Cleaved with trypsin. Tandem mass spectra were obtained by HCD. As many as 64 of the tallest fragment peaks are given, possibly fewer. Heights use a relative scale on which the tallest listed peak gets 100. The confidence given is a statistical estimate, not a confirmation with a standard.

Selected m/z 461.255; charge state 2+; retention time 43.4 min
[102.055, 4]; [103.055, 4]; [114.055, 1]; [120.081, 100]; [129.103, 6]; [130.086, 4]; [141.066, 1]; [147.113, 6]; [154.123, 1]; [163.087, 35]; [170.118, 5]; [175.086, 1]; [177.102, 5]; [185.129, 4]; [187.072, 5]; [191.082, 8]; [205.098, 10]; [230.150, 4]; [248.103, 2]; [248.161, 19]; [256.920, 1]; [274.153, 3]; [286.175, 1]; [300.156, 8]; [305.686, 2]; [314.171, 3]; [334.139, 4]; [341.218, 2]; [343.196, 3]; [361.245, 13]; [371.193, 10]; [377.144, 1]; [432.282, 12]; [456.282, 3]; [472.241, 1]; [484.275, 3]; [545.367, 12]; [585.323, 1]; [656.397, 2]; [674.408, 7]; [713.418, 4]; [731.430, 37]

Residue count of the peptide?
Peptide length = 8 residues.

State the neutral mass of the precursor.
It is 920.495 Da, since (m/z − 1.00728) × 2 gives that value.

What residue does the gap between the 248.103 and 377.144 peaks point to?
The gap equals 129.041 and corresponds to glutamate (E), which has a residue mass of 129.043.

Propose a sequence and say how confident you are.
#1 (+43.01)-FGELALTK (confidence 85%)

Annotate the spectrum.
147.113: y1 +K, 248.161: y2 +T, 361.245: y3 +L, 432.282: y4 +A, 545.367: y5 +L, 674.408: y6 +E, 731.430: y7 +G, 191.082: b1 +(+43.01)-F, 248.103: b2 +G, 377.144: b3 +E, 129.103: y1-18, 130.086: y1-17, 230.150: y2-18, 656.397: y6-18, 713.418: y7-18, 163.087: a1, 185.129: int LA, 187.072: int GE, 286.175: int ALT, 300.156: int GEL, 314.171: int ELA, 371.193: int GELA, 102.055: immonium E, 120.081: immonium F

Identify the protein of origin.
Trifunctional enzyme subunit alpha, mitochondrial (Hadha, Q8BMS1), residues 327 to 334.

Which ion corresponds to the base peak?
At m/z 120.081 the ion is immonium F, which denotes the immonium ion of phenylalanine.

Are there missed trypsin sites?
No, none.

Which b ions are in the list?
b1, b2 and b3.